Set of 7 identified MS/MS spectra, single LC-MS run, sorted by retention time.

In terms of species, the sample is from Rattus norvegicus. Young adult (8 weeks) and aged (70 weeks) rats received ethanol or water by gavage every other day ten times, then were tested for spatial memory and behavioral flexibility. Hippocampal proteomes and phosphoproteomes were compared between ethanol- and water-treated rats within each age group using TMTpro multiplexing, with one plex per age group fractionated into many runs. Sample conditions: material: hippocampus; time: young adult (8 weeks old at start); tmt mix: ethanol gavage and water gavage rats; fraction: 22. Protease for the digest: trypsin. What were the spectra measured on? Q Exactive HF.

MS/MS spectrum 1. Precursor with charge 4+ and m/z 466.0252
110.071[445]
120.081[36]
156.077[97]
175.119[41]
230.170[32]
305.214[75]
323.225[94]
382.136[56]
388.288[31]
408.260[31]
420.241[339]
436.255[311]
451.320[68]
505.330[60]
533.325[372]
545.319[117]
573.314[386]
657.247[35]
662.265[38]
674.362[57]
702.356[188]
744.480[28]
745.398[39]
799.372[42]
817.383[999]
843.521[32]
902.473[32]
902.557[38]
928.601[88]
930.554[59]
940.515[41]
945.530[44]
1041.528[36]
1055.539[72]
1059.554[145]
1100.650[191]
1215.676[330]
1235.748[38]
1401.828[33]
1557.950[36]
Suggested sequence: [TMTpro]-DIIN[Deamidated]GDAIHK[TMTpro]R, 90%
Organism: Rattus norvegicus; Neutral mass: 1860.072 Da
Interpreted peaks: 110.071 imm. H; 175.119 y1; 305.214 whole tag; 420.241 b1; 505.330 a2; 533.325 b2; 744.480 y3; 928.601 y5; 1100.650 y7; 1215.676 y8

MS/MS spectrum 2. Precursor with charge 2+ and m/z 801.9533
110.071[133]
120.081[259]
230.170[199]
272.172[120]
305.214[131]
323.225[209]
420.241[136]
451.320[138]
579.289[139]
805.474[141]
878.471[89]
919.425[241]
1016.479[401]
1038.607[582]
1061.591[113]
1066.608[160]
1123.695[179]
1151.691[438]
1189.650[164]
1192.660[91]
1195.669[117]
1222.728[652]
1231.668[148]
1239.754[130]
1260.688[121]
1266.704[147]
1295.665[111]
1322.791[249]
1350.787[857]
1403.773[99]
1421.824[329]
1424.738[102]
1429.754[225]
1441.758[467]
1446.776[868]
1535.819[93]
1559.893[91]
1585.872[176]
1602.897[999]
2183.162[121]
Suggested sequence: [TMTpro]-DK[TMTpro]GEIAQAY, 98%
Organism: Rattus norvegicus; Neutral mass: 1601.892 Da; Cleavage: one end was not made by the enzyme
Interpreted peaks: 305.214 whole tag; 420.241 b1; 1038.607 b4; 1123.695 a5; 1151.691 b5; 1222.728 b6; 1322.791 a7; 1350.787 b7; 1421.824 b8; 1602.897 parent

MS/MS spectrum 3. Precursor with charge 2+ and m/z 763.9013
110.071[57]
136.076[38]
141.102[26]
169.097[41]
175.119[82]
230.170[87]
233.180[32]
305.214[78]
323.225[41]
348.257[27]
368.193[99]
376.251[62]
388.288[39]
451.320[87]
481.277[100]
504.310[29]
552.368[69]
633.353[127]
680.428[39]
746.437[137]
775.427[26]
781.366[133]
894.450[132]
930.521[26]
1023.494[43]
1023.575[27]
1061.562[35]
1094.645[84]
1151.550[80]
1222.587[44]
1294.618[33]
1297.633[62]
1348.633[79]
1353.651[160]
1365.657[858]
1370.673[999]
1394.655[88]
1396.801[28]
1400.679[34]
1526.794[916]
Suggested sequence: [TMTpro]-AQELPSMYQR, 99%
Organism: Rattus norvegicus; Neutral mass: 1525.788 Da; Cleavage: one end was not made by the enzyme
Interpreted peaks: 136.076 imm. Y; 175.119 y1; 305.214 whole tag; 348.257 a1; 376.251 b1; 504.310 b2; 633.353 b3; 746.437 b4; 781.366 y6; 894.450 y7; 930.521 b6; 1023.494 y8; 1061.562 b7; 1151.550 y9; 1526.794 parent

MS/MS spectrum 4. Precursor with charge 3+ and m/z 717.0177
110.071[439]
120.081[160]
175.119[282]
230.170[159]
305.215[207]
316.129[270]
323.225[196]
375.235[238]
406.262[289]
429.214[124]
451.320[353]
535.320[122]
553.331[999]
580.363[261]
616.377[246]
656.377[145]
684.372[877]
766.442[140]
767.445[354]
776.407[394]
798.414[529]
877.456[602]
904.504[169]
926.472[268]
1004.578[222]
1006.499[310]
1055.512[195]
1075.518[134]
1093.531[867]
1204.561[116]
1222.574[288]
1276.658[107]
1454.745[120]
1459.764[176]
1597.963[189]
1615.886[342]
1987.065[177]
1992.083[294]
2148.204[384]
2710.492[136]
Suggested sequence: [TMTpro]-TFMNQESETC[Carbamidomethyl]LQSIR at M+1, 99%
Neutral mass: 2148.031 Da (M+1 peak)
Interpreted peaks: 120.081 imm. F; 175.119 y1; 305.215 whole tag; 375.235 y3; 406.262 b1; 535.320 b2-H2O; 553.331 b2; 616.377 y5; 656.377 a3; 684.372 b3; 776.407 y6; 798.414 b4; 877.456 y7; 926.472 b5; 1006.499 y8; 1055.512 b6; 1075.518 y9-H2O; 1093.531 y9; 1204.561 y10-H2O; 1222.574 y10

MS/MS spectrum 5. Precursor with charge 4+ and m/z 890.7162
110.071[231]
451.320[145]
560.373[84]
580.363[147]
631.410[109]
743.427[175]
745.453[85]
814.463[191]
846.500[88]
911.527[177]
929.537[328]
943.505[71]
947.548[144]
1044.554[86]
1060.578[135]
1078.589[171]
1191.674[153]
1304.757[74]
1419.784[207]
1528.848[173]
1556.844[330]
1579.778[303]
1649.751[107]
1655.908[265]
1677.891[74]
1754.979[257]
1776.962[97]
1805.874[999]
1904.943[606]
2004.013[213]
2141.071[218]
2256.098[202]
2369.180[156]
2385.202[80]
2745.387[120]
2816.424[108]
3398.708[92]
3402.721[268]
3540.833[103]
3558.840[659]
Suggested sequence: [TMTpro]-AALAGGTTMIIDHVVPEPESSLTEAYEK[TMTpro], carrying a sodium ion in place of a proton (+21.982 Da) at an undetermined site, 90%
Organism: Rattus norvegicus; Neutral mass: 3558.836 Da
Interpreted peaks: 110.071 imm. H; 451.320 y1; 560.373 b3; 580.363 y2; 631.410 b4; 743.427 y3; 745.453 b6; 814.463 y4; 846.500 b7; 929.537 b8-H2O; 943.505 y5; 947.548 b8; 1044.554 y6; 1060.578 b9-H2O; 1078.589 b9; 1191.674 b10; 1304.757 b11; 1419.784 b12; 1528.848 a13; 1556.844 b13; 1579.778 y11; 1655.908 b14; 1754.979 b15; 1805.874 y13; 1904.943 y14; 2004.013 y15; 2141.071 y16; 2256.098 y17; 2369.180 y18; 2385.202 b21-H2O

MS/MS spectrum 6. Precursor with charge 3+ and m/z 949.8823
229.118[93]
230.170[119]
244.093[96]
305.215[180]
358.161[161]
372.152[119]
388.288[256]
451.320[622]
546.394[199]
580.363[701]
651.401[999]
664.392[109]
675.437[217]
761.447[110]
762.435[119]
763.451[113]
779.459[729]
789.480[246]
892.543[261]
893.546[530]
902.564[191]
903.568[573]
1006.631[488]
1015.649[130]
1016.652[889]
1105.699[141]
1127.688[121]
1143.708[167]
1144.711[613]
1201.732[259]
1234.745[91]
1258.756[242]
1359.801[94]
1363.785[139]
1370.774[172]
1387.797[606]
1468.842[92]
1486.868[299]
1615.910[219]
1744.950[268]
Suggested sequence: K[TMTpro]LENLLQGGEVEEVILQAEK[TMTpro], 95%
Neutral mass: 2846.625 Da
Interpreted peaks: 229.118 int(EV); 244.093 int(EN); 305.215 whole tag; 358.161 int(EVE); 372.152 int(QGGE); 451.320 y1; 546.394 b2; 580.363 y2; 651.401 y3; 675.437 b3; 761.447 y4-H2O; 762.435 y4-NH3; 779.459 y4; 789.480 b4; 892.543 y5; 902.564 b5; 1015.649 b6; 1143.708 b7; 1468.842 b11-NH3

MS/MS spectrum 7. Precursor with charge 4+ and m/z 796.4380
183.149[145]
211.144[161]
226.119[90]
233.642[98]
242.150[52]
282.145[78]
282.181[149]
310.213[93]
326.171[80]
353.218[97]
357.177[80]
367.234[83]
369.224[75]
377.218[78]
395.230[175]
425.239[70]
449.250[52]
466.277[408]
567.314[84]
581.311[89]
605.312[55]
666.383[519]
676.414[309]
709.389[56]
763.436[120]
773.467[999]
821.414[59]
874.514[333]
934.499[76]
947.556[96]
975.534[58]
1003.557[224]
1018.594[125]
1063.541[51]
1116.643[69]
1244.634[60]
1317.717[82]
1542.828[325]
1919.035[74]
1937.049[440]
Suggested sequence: LQDPLVPIAAPMPPSIPQSNLETPPLPPPR, 99%
Organism: Rattus norvegicus; Neutral mass: 3181.723 Da
Interpreted peaks: 183.149 int(PL-CO); 211.144 int(PL); 226.119 int(PQ); 233.642 y4^2; 242.150 b2; 282.145 int(PPS); 282.181 int(PIA); 310.213 int(PLV); 326.171 int(DPL); 353.218 int(PIAA); 357.177 b3; 369.224 y3; 395.230 int(PPSI); 425.239 int(DPLV); 449.250 y4-NH3; 466.277 y4; 567.314 b5; 581.311 int(PIAAPM); 666.383 b6; 676.414 y6; 763.436 b7; 773.467 y7; 874.514 y8; 947.556 b9; 1003.557 y9; 1018.594 b10; 1116.643 y10; 1317.717 y12; 1542.828 y14; 1919.035 y18-H2O; 1937.049 y18